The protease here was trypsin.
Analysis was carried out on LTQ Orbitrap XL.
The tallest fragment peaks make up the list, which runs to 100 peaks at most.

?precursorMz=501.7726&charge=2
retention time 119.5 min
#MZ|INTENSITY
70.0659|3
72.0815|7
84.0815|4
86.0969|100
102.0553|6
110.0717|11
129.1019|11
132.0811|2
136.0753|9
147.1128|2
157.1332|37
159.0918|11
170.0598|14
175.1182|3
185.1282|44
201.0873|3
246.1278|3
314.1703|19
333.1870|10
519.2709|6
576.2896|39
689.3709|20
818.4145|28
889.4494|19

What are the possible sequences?
1. IAELGWASR (99%)

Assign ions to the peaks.
86.0969 [Imm-L/I], 102.0553 [Imm-E], 157.1332 [a2], 159.0918 [Imm-W], 175.1182 [y1], 185.1282 [b2], 201.0873 [internal AE], 314.1703 [b3], 333.1870 [y3], 519.2709 [y4], 576.2896 [y5], 689.3709 [y6], 818.4145 [y7], 889.4494 [y8]

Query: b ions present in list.
b2 and b3.

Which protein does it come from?
Uncharacterized protein (PP_1648, Q88MC5), residues 123 to 131.

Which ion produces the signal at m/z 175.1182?
The ion y1 gives the peak at m/z 175.1182; it corresponds to the last residue (R), charge 1+.